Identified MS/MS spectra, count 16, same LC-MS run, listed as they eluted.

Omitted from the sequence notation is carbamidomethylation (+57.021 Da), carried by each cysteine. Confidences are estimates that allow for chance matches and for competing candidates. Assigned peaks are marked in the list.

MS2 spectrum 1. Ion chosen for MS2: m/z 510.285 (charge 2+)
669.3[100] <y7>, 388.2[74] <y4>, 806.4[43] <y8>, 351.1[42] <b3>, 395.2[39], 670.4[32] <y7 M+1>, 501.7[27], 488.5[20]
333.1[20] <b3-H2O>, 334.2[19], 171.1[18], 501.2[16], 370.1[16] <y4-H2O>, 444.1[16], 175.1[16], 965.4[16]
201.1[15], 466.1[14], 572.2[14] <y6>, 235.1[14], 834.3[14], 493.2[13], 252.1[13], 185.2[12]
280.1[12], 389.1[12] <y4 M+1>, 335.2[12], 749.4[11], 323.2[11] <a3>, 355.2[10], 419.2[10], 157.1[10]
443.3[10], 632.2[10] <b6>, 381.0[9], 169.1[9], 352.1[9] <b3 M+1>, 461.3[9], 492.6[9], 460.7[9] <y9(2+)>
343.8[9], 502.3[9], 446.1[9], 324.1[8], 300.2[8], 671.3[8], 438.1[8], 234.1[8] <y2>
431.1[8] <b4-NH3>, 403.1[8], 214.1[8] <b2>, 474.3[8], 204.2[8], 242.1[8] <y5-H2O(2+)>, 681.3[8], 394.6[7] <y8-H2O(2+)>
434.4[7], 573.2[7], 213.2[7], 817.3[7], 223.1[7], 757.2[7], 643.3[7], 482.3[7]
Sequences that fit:
1) VNHPALPGSK, 0.99
Molecular formula: C45H74N14O13
From protein: Cystathionine beta-lyase MetC (metC, P06721)
Residues: 286-295
Stretches of unproven order: A5-L6, P7-G8, S9-K10

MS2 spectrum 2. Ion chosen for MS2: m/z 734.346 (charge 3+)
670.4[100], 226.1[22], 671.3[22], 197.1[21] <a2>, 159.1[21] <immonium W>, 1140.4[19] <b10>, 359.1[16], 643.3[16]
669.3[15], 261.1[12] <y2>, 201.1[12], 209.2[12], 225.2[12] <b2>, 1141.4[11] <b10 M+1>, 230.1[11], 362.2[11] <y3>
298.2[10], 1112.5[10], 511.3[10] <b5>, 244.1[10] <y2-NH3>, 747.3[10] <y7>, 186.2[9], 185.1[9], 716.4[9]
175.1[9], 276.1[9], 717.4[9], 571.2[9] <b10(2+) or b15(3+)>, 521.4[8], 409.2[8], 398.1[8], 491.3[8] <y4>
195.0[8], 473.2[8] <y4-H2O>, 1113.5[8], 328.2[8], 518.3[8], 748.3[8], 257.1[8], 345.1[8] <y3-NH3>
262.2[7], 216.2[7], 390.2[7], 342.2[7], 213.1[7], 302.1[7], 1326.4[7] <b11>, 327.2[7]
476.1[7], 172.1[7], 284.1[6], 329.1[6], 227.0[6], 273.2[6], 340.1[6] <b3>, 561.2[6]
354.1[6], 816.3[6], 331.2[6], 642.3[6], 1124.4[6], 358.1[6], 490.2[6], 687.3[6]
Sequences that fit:
1) [-17.0265]-QLDNGQSREEWKGQAETNK, 0.99
Molecular formula: C91H141N29O35
From protein: Aspartate-semialdehyde dehydrogenase (asd, P0A9R0)
Residues: 233-251
Stretches of unproven order: Q1-L2, N4-G5, Q6-E10, G13-A15, N18-K19

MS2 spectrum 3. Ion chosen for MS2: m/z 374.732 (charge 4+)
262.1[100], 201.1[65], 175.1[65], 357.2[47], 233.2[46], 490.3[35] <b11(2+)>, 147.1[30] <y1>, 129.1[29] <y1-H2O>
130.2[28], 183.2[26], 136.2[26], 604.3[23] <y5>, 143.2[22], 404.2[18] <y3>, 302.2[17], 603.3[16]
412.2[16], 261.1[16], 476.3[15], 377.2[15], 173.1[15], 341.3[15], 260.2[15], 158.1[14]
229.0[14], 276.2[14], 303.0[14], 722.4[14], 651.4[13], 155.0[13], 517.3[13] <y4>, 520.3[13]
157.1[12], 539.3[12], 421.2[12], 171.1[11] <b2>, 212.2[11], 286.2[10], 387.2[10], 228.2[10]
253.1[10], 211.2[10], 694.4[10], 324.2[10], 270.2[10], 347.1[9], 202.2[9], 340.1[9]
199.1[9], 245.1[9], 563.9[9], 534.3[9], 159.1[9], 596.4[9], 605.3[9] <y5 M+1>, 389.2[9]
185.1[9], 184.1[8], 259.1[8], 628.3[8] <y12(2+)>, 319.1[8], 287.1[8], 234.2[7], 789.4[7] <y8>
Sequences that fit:
1) VAALRVPGGASLTRK, 0.99
Molecular formula: C65H118N22O18
From protein: Aspartate--tRNA ligase (aspS, P21889)
Residues: 318-332
Stretches of unproven order: V1-A2, L4-P7, G8-A10, T13-R14

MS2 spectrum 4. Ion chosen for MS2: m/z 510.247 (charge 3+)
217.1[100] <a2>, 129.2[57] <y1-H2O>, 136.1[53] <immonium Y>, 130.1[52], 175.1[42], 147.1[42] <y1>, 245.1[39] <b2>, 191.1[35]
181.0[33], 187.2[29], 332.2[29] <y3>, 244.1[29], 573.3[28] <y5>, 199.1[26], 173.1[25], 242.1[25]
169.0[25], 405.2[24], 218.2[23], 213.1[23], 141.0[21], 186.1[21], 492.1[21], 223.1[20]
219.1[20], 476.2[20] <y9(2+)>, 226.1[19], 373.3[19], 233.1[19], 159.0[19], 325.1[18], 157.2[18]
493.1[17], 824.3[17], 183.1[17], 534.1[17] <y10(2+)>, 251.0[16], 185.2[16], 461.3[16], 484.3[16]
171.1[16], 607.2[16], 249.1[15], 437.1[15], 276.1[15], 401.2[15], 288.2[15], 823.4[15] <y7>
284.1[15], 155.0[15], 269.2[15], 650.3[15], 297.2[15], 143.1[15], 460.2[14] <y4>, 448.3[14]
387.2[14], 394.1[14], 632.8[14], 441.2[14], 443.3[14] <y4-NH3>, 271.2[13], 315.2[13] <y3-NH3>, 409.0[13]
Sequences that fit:
1) DEFADGASYLQGKK, 0.99
Molecular formula: C67H101N17O24
From protein: Ketol-acid reductoisomerase (NADP(+)) (ilvC, P58256)
Residues: 26-39
Stretches of unproven order: D1-E2, F3-A4, G6-A7, S8-Y9, G12-K13

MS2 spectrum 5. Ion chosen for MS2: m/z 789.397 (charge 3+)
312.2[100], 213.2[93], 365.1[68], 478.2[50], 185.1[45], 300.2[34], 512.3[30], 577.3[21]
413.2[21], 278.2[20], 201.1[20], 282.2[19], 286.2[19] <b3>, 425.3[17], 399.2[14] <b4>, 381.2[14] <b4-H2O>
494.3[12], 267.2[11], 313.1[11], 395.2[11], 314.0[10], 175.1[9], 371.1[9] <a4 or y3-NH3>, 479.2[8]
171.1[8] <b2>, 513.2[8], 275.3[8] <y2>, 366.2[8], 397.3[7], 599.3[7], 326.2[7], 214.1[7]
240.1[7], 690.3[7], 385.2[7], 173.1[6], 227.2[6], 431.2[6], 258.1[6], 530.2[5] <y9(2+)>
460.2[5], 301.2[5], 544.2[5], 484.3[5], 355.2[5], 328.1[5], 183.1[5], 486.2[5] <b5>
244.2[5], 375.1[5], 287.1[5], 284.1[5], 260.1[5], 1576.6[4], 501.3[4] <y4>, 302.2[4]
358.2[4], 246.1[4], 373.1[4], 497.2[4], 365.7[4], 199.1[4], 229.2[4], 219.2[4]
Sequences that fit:
1) IGDISTSNEMSTADAKEDLIKK, 0.90
Molecular formula: C98H168N26O39S
From protein: Uncharacterized protein YahO (yahO, P75694)
Residues: 40-61
Stretches of unproven order: I1-G2, T6-A13, D14-D18

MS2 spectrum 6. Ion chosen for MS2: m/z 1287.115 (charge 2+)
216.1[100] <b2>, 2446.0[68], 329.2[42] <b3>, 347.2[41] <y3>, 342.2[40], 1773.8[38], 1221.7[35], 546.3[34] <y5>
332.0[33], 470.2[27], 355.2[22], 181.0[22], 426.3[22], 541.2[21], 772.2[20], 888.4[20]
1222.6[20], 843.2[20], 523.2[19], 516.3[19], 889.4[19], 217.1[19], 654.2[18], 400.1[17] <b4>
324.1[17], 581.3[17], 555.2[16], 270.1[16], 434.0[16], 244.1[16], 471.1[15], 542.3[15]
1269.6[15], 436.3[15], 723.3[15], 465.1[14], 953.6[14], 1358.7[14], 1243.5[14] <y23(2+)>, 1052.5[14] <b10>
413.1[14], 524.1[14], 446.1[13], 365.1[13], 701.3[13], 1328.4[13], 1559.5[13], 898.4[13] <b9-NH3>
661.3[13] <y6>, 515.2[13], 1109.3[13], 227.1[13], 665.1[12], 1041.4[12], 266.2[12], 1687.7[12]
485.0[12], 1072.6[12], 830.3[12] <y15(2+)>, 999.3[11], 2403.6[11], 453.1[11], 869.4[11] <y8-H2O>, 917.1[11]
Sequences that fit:
1) SQLACGNLAHGFAACQPEDKASLK, 0.90
Molecular formula: C108H173N33O36S2
From protein: Phosphogluconate dehydratase (edd, P0ADF7)
Residues: 38-61
Stretches of unproven order: C5-A9, G11-E18, K20-A21, S22-K24

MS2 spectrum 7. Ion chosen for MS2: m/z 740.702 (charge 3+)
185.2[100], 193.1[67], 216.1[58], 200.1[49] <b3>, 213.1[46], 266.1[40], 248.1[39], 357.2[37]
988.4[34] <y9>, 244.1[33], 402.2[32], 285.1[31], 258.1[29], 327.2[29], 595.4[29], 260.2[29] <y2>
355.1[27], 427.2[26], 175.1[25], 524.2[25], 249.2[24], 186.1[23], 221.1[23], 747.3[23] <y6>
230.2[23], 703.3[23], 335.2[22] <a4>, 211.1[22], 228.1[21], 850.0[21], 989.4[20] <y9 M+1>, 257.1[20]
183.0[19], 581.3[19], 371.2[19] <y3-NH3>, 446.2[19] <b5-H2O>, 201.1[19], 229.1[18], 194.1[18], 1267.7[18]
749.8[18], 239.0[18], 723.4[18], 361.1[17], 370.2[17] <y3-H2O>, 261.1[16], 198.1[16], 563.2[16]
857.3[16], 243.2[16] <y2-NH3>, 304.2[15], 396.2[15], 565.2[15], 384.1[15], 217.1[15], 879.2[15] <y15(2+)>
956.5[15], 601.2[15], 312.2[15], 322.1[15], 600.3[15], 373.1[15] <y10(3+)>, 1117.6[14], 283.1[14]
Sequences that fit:
1) AAGYTNIEFHKGALDDEQLK, 0.90
Molecular formula: C98H150N26O33
From protein: D-3-phosphoglycerate dehydrogenase (serA, P0A9T2)
Residues: 29-48
Stretches of unproven order: A1-G3, Y4-T5, N6-H10, G12-L14, D15-Q18, L19-K20

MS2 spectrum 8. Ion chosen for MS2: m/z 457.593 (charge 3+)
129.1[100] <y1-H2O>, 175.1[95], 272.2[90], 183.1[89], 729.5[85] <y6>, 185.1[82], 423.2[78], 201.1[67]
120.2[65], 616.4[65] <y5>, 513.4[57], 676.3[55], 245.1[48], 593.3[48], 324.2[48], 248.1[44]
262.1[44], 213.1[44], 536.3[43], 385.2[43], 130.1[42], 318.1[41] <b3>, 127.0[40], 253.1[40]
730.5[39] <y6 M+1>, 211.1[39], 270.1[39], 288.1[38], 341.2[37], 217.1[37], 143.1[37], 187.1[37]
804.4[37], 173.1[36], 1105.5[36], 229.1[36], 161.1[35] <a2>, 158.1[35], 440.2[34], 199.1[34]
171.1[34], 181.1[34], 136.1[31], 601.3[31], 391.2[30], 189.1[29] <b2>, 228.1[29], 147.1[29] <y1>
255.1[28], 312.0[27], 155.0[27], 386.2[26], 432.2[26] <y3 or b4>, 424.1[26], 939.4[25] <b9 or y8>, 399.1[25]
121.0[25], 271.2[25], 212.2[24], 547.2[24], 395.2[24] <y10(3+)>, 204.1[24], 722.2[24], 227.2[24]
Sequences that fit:
1) TSENPLLALREK, 0.90
Molecular formula: C59H103N17O20
From protein: Bifunctional chorismate mutase/prephenate dehydratase (pheA, P0A9J9)
Residues: 2-13
Stretches of unproven order: T1-S2, N4-L6, A8-E11

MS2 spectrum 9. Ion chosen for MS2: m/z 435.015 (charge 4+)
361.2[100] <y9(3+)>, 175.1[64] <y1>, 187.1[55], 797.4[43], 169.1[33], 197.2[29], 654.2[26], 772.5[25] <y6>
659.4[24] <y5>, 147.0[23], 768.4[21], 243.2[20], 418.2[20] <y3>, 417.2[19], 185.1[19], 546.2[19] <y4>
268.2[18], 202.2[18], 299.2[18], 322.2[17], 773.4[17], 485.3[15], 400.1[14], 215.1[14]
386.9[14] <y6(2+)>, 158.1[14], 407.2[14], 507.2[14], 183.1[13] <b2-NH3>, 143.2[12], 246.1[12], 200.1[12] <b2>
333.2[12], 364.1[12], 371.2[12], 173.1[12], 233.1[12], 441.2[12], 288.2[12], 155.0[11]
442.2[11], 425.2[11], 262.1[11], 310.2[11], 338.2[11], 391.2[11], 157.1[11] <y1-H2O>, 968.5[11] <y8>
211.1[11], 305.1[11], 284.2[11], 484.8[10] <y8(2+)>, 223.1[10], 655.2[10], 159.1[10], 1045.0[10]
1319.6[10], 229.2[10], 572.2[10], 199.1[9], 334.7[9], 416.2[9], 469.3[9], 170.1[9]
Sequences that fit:
1) AKNQITLPVILKNER, 0.99
Molecular formula: C77H137N23O22
From protein: Hydroxyacylglutathione hydrolase (gloB, P0AC85)
Residues: 197-211
Stretches of unproven order: A1-K2, N3-T6, P8-V9, N13-E14

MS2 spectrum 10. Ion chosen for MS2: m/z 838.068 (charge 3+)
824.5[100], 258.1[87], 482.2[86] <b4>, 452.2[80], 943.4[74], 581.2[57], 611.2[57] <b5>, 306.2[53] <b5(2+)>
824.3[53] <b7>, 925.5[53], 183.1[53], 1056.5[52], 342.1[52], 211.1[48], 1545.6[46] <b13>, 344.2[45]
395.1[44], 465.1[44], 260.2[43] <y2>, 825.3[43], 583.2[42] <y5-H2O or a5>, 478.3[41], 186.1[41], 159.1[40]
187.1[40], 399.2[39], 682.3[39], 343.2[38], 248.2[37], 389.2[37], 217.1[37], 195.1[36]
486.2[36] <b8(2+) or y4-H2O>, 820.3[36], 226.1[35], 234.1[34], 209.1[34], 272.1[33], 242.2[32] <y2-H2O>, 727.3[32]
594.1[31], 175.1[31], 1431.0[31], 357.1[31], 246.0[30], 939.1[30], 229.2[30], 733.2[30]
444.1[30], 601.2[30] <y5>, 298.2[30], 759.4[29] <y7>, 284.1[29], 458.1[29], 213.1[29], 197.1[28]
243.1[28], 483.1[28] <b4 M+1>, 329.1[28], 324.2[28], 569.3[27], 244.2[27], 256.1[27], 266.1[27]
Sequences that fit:
1) MRGHEVNFICADDAHGTPIMLK, 0.90
Molecular formula: C107H170N32O32S3
From protein: Methionine--tRNA ligase (metG, Q8X7E7)
Residues: 41-62
Stretches of unproven order: M1-H4, V6-N7, F8-D13, A14-H15, G16-T17, P18-M20, L21-K22

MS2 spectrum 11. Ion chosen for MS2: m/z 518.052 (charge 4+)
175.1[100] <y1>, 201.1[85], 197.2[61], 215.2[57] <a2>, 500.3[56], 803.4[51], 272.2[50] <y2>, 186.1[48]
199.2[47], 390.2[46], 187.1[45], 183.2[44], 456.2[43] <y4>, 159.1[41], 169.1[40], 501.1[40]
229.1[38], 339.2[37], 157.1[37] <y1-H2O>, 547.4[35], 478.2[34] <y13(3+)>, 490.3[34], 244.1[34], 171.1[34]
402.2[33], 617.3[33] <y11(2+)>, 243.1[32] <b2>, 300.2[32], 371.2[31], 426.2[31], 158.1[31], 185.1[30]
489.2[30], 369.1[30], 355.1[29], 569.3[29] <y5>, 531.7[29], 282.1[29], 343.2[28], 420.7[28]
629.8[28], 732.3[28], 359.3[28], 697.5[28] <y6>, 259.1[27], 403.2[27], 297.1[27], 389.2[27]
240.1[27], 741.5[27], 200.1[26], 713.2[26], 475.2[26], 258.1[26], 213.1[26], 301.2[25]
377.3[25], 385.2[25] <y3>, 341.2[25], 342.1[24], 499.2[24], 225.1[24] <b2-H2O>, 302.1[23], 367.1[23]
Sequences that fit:
1) ELNAIPAKELVGHQLALPR, 0.99
Molecular formula: C93H157N27O26
From protein: Probable cyclic di-GMP phosphodiesterase PdeK (pdeK, P37649)
Residues: 192-210
Stretches of unproven order: E1-L2, N3-P6, A7-K8, E9-H13

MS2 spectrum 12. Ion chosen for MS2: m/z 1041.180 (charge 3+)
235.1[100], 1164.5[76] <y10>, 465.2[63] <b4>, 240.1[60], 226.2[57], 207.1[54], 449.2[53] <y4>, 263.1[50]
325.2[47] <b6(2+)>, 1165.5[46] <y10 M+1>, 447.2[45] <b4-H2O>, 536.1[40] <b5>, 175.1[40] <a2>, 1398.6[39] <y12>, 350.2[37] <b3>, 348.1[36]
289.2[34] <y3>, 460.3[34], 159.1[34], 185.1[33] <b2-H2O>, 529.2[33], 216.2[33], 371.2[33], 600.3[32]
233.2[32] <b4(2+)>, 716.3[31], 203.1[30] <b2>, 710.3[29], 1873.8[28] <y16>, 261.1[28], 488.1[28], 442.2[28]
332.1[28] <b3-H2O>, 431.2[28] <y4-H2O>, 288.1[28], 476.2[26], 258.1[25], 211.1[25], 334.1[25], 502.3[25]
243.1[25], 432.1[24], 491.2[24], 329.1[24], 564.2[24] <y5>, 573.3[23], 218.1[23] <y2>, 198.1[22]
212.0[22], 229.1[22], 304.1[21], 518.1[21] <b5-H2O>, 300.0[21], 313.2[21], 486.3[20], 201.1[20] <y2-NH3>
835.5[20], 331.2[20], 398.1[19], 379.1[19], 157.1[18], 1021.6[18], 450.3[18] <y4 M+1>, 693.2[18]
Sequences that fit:
1) DSFDALASAEKLPYSKPHPQVYLDCAAK, 0.90
Molecular formula: C140H213N35O44S
From protein: Hexitol phosphatase B (hxpB, Q7ADF8)
Residues: 133-160
Stretches of unproven order: D1-S2, A7-L12, P13-K16, P17-H18, P19-L23, A27-K28

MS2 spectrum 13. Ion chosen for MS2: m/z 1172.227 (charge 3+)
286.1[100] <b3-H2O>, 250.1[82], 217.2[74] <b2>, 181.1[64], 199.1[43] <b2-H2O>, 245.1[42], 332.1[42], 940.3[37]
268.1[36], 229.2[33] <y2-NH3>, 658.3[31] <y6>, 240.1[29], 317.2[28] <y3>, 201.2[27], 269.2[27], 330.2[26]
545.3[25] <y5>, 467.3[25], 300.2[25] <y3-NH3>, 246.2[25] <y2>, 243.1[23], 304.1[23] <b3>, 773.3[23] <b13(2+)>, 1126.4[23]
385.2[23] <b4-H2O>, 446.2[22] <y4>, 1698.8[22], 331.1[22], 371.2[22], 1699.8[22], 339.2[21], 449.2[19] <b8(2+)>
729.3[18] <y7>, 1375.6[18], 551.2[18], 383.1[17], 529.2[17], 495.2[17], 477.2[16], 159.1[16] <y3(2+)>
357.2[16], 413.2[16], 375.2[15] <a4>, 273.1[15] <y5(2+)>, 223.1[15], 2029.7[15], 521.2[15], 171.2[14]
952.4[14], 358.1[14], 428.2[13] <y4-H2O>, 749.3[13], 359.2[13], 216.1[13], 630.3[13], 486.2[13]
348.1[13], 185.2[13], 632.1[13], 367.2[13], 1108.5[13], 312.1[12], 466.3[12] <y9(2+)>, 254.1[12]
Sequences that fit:
1) ESSVPFSYYDNQQKVVGYSQDYSNAIVEAVK, 0.90
Molecular formula: C157H232N38O54
From protein: Glutamate/aspartate import solute-binding protein (gltI, P37902)
Residues: 48-78
Stretches of unproven order: E1-S2, V4-Y8, Y9-Q13, K14-Y22, S23-N24, V30-K31

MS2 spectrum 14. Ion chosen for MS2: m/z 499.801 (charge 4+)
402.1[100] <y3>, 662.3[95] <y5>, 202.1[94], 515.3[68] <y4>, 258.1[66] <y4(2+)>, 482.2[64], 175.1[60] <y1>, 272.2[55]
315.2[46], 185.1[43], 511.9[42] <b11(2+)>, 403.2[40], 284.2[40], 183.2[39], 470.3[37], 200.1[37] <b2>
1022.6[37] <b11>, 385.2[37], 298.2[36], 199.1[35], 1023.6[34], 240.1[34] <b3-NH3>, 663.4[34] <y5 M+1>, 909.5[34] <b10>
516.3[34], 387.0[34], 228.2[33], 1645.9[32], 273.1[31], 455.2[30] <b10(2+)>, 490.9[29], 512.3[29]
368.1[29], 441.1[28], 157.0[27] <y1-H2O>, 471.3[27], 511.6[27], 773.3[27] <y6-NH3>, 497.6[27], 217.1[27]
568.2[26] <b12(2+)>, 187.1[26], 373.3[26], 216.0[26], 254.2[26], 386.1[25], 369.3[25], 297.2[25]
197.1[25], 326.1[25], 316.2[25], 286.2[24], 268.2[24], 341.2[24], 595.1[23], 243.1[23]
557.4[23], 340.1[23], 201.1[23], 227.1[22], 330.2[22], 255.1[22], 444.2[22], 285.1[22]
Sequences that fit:
1) AKGATGRPVALLAQFLLNR, 0.99
Molecular formula: C90H154N28O23
From protein: Cytosol aminopeptidase (pepA, P68768)
Residues: 478-496
Stretches of unproven order: A1-K2, G3-A10, A13-Q14, L17-N18

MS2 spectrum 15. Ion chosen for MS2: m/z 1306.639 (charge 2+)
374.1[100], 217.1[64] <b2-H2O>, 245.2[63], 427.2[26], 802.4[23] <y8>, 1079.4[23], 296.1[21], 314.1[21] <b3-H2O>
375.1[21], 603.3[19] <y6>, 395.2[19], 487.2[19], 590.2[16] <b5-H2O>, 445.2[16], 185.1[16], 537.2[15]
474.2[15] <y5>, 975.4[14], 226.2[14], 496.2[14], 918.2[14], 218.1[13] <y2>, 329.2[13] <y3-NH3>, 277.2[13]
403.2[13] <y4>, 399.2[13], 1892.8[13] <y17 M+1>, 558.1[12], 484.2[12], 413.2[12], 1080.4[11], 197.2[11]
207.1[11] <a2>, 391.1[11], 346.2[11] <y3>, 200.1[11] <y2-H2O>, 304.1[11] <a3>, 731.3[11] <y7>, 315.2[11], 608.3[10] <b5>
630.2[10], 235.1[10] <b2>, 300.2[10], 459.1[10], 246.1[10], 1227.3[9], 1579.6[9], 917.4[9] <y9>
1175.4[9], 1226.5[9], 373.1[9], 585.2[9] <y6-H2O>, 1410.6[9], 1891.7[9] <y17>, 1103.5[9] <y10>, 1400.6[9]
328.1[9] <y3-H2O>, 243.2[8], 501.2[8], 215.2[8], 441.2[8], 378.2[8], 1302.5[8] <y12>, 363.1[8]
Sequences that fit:
1) YAPFEIPSEIYAQWDAKEAGQAK, 0.99
Molecular formula: C121H174N28O37
From protein: Transketolase 1 (tktA, P27302)
Residues: 281-303
Stretches of unproven order: Y1-A2, P3-E5, P7-Y11, A12-Q13, A22-K23

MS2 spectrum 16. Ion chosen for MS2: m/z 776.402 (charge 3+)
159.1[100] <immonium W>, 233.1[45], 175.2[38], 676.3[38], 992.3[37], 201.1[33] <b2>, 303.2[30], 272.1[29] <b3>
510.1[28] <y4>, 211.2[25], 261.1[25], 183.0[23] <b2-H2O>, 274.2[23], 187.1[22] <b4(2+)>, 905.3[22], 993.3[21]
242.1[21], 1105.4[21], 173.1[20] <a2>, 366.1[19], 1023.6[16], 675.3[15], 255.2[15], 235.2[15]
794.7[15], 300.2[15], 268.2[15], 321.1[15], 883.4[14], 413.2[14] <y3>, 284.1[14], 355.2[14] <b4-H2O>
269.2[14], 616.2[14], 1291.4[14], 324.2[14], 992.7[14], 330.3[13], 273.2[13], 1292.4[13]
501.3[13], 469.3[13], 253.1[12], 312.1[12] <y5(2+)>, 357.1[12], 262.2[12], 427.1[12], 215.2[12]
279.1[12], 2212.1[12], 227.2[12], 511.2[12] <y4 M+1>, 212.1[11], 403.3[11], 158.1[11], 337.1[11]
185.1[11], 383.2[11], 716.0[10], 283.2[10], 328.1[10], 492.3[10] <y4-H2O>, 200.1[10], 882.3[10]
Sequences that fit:
1) AEATILADIAHQFWHIPHEK, 0.90
Molecular formula: C108H159N29O29
From protein: Protein YdcF (ydcF, P34209)
Residues: 97-116
Stretches of unproven order: A1-E2, I5-H15, H18-K20

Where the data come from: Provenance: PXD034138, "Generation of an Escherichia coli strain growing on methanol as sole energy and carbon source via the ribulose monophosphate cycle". The sample was sourced from Escherichia coli. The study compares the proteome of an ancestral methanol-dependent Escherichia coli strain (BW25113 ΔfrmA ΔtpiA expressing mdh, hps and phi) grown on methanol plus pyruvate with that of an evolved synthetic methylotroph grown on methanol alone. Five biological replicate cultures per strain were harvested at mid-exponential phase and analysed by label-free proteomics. Sample details: material: cells. The digest was prepared with trypsin. What were the spectra measured on? Orbitrap Fusion Lumos. Fragment m/z values are accurate only to about 0.5.